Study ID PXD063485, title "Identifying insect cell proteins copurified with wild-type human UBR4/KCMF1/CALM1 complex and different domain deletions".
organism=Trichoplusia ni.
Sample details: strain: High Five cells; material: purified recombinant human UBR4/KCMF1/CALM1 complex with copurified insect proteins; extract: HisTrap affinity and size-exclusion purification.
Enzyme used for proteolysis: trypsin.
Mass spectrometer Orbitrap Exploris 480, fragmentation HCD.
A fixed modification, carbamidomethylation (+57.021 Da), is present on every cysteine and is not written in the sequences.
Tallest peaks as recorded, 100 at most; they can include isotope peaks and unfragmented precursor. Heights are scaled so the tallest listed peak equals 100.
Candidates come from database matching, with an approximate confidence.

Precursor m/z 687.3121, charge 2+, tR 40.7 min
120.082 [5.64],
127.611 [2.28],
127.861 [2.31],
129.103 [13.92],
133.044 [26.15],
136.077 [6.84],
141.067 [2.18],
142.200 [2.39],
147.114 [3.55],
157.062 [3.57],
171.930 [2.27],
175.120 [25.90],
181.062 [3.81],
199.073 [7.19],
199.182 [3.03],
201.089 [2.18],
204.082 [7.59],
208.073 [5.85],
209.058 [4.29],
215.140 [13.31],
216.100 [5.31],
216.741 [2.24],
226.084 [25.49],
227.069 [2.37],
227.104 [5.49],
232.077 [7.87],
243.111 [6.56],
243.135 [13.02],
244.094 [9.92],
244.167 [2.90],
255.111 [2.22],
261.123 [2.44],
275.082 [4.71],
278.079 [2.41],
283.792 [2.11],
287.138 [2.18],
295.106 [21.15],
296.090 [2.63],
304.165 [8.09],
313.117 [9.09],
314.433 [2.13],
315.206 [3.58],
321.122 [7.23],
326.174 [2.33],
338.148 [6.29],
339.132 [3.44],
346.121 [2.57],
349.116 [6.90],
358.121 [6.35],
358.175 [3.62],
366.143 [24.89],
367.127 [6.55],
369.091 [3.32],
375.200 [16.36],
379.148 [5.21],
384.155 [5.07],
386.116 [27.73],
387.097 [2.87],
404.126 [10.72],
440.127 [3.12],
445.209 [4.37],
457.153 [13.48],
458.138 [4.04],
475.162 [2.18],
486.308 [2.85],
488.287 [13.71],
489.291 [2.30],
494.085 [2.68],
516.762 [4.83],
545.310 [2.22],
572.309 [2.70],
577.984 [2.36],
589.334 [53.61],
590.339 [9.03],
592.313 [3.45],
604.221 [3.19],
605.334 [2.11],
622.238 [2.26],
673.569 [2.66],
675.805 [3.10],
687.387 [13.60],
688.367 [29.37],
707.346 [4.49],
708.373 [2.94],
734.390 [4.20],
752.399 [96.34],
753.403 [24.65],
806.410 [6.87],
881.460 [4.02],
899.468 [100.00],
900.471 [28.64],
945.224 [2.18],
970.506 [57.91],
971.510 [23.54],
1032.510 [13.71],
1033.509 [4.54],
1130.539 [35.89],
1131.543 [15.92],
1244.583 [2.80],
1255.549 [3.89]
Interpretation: ENCAFYTLAER
Estimated probability: 99%
Modifications: only the fixed ones
Error: +1.1 ppm
Explained intensity: 69%
Bond coverage: 10 of 10
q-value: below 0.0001
Organism: Trichoplusia ni
Ions assigned:
- y7, 899.468
- y6, 752.399
- y8, 970.506
- y5, 589.334
- y9, 1130.539
- y7+i, 900.471
- b3-H2O, 386.116
- imm(C(cam)), 133.044
- y1, 175.120
- b2-H2O, 226.084
- y6+i, 753.403
- y8+i, 971.510
- y3, 375.200
- y9+i, 1131.543
- y4, 488.287
- b4-H2O, 457.153
- int TL, 215.140
- b3, 404.126
- b2, 244.094
- y5+i, 590.339
- y2, 304.165
- int CA, 232.077
- int CA-CO, 204.082
- imm(Y), 136.077
- imm(F), 120.082
- a2, 216.100
- int CAF, 379.148
- int NC, 275.082
- y6-H2O, 734.390
- b4-NH3, 458.138
- y7-H2O, 881.460
- y3-NH3, 358.175
- b5-H2O, 604.221
- b3-NH3, 387.097
- y10, 1244.583
- y5-NH3, 572.309
- int NCA, 346.121
- b2-NH3, 227.069
- y4+i, 489.291
- b5, 622.238
- b4, 475.162
- int AE, 201.089
- y2-NH3, 287.138